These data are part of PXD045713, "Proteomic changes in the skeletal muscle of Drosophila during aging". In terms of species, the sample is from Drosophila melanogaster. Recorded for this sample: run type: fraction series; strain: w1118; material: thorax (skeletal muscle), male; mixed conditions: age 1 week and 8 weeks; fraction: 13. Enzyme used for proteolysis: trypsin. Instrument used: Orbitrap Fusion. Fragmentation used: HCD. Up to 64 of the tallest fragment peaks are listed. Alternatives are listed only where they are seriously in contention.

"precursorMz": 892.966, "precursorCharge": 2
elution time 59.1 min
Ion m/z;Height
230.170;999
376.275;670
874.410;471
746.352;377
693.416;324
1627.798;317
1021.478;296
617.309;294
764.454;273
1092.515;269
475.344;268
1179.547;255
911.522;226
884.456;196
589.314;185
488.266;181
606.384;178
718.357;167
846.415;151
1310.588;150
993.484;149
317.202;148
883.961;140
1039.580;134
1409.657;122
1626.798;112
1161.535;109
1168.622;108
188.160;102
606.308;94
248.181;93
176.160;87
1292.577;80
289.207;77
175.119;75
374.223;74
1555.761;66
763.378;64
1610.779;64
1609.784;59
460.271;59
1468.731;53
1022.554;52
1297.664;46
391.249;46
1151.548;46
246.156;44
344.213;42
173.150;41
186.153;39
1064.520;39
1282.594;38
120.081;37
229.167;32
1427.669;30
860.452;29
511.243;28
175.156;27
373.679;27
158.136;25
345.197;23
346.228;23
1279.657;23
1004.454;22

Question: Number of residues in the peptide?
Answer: A total of 12 residues.

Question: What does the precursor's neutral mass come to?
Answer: The m/z less the proton mass (1.00728), all multiplied by 2, is 1783.917 Da.

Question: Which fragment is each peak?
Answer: Imm-F at 120.081, tag ion at 230.170, a1 at 289.207, b1 at 317.202, a2 at 346.228, b2 at 374.223, y1 at 376.275, a3 at 460.271, y2 at 475.344, b3 at 488.266, a4 at 589.314, y3 at 606.384, b4 at 617.309, y4 at 693.416, a5 at 718.357, b5 at 746.352, y5 at 764.454, a6 at 846.415, b6 at 874.410, precursor-H2O++ at 883.961, precursor-NH3++ at 884.456, y6 at 911.522, a7 at 993.484, b7-NH3 at 1004.454, b7 at 1021.478, y7-NH3 at 1022.554, y7 at 1039.580, a8 at 1064.520, b8 at 1092.515, a9 at 1151.548, b9-H2O at 1161.535, y8 at 1168.622, b9 at 1179.547, y9-H2O at 1279.657, a10 at 1282.594, b10-H2O at 1292.577, y9 at 1297.664, b10 at 1310.588, b11 at 1409.657, y11 at 1468.731

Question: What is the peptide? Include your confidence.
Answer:
1) [+229.1629]-SGNEEQFASMVK[+229.1629], probability 0.99

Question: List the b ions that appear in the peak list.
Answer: b1, b2, b3, b4, b5, b6, b7, b8, b9, b10 and b11.

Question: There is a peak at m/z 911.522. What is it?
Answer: Ion: y6. m/z: 911.522. Corresponds to the last 6 residues (FASMVK), charge 1+.